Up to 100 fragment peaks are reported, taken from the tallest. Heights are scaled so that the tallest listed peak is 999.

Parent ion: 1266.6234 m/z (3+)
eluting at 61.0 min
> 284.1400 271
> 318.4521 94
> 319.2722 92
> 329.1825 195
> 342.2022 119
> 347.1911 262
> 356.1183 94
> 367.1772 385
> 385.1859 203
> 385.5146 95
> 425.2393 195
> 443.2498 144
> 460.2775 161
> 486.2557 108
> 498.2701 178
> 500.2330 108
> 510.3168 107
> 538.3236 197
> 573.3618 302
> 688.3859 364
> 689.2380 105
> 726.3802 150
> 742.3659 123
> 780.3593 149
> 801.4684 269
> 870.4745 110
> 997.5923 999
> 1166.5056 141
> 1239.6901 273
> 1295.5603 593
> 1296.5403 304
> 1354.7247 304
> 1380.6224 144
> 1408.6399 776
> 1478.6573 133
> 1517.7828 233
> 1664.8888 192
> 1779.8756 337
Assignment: LEQEEYMKEDIPWTLIDFYDNQPVIDLIEAK
Confidence in the match: 0.90
Modifications: none | Elemental formula: C174H261N37O56S | Precursor mass error: +1.3 ppm | Explained intensity: 79% | Backbone bonds with an ion: 13 of 30 | From protein: Unconventional myosin-Vc (MYO5C, Q9NQX4) | Precursor neutral mass: 3796.848 Da | Order not shown by the fragments: L1-E4, E5-D10, P12-I16, D17-F18, N21-Q22, P23-V24, E29-K31
Marked peaks: 284.14 PW internal | 329.18 y3-H2O | 342.20 LID internal | 347.19 y3 | 367.18 PWT-H2O internal | 385.19 PWT internal | 425.24 PVID internal | 443.25 y4-NH3 | 460.28 y4 | 486.26 KEDI internal | 498.27 IPWT internal | 500.23 b4 | 538.32 PVIDL internal | 573.36 y5 | 688.39 y6 | 726.38 PWTLID internal | 801.47 y7 | 997.59 y9 | 1239.69 y11 | 1295.56 b10 | 1354.72 y12 | 1408.64 b11 | 1517.78 y13 | 1779.88 y15

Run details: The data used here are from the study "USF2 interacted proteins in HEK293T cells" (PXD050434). Sample from Homo sapiens. Sample details: strain: HEK293T; material: cells; genotype: overexpression of GFP-USF2; treatment: GFP-Trap pull-down (bait GFP-USF2); extract: GFP-Trap eluate. Proteins were cut into peptides with trypsin. Spectra from Orbitrap Exploris 240, fragmentation method HCD.